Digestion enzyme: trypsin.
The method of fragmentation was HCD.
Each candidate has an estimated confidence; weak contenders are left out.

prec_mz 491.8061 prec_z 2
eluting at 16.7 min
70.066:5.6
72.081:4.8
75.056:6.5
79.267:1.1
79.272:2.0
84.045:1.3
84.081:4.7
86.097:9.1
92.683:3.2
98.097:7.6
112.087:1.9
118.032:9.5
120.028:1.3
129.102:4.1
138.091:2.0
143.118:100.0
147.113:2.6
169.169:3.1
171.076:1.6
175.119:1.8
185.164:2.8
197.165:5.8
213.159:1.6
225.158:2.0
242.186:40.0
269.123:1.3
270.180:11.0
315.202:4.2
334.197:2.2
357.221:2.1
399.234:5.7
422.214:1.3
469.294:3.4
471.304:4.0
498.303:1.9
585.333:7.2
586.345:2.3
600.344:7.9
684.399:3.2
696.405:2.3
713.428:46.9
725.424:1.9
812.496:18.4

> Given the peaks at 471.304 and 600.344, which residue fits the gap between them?
For a gap of 129.040, the match is glutamate (E), with residue mass 129.043.

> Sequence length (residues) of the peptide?
Residue count: 8.

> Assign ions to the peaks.
147.113 y(1)+ +K | 315.202 y(3)+ +PA | 471.304 y(4)+ +R | 600.344 y(5)+ +E | 713.428 y(6)+ +I | 357.221 y(6)++ | 812.496 y(7)+ +V | 270.180 b(2)+ +[+57.0215]-IV | 129.102 y(1)-H2O+ | 696.405 y(6)-NH3+ | 143.118 a(1)+ | 242.186 a(2)+ | 185.164 VI-CO internal | 213.159 VI internal | 399.234 IER internal | 498.303 VIER internal | 70.066 imm. P | 72.081 imm. V | 84.045 imm. E-H2O | 84.081 imm. K-NH3 | 86.097 imm. L/I | 112.087 imm. R-NH3

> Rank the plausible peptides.
1) [+57.0215]-IVIERPAK: 85%
2) anything else: 15%

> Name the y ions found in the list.
y1, y3, y4, y5, y6 and y7.

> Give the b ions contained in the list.
b2.